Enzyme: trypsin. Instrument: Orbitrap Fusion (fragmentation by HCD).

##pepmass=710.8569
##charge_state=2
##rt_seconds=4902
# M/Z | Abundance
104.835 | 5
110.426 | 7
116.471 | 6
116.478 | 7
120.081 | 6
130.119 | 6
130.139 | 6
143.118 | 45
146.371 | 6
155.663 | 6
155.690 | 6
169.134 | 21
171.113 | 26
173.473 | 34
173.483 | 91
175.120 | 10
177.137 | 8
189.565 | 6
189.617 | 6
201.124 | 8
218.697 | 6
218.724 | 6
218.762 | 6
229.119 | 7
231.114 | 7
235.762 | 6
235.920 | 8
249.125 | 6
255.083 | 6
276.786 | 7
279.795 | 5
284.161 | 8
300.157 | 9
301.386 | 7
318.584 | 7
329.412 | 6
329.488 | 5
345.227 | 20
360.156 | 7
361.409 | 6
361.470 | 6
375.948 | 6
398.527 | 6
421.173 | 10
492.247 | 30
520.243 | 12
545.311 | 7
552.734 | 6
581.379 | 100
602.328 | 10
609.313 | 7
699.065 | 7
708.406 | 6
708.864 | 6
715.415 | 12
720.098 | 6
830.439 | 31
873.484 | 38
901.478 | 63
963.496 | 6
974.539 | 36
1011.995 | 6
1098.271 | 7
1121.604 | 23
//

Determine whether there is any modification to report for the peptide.
Yes: cyclisation to pyroglutamate on the N-terminus.

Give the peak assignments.
175.120 y1+ | 345.227 y3+ | 421.173 b4+ | 492.247 a5+ | 520.243 b5+ | 602.328 y6+ | 715.415 y7+ | 830.439 y8+ | 901.478 y9+

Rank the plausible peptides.
[Gln->pyro-Glu]-QPDPVADIAADGLR - near certain
Probably mixed in: GLEFTYEPPVLR, 2+, precursor 710.88. Ions: 171.113 b2+ | 300.157 b3+ | 581.379 y5+ | 873.484 y7+ | 974.539 y8+ | 1121.604 y9+